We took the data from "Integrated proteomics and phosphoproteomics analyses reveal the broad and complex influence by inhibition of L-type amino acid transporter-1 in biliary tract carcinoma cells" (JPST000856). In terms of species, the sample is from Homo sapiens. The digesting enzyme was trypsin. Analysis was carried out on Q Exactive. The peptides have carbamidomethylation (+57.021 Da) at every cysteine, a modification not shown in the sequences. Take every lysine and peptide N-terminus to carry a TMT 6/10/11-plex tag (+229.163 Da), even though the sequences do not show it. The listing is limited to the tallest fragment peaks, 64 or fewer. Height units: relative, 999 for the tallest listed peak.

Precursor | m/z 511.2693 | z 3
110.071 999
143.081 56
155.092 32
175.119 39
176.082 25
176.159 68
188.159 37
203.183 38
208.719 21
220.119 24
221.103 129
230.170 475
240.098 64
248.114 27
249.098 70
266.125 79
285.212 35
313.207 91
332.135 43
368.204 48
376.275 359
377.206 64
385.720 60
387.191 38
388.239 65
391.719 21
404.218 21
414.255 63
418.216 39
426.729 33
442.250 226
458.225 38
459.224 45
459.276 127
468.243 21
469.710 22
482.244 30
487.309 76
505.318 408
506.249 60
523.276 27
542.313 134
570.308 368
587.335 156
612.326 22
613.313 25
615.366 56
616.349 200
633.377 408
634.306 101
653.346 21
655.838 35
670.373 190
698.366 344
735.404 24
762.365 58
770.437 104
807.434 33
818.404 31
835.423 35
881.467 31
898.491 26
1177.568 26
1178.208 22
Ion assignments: [(110.071, "immonium H"), (230.170, "tag ion"), (266.125, "QH internal"), (376.275, "y1+"), (377.206, "b1+"), (385.720, "y4++"), (442.250, "b2-CH4SO+"), (487.309, "y2-H2O+"), (505.318, "y2+"), (506.249, "b2+"), (570.308, "b3-CH4SO+"), (615.366, "y3-H2O+"), (616.349, "y3-NH3+"), (633.377, "y3+"), (634.306, "b3+"), (698.366, "b4-CH4SO+"), (762.365, "b4+"), (770.437, "y4+"), (835.423, "b5-CH4SO+"), (881.467, "y5-NH3+"), (898.491, "y5+")]
Likeliest peptide: M[Oxidation]EQQHQEK
Match confidence: very strong
Close rivals: nothing close
Modified residues: oxidation on M1 | Formula: C58[13C]8H108N16[15N]2O21S | Theoretical neutral mass: 1530.7866 Da | Precursor mass error: -0.4 ppm | Share of listed intensity explained: 68% | Bond coverage: 7 of 7 | Measured neutral mass: 1530.786 Da | Residues whose order the peaks leave open: none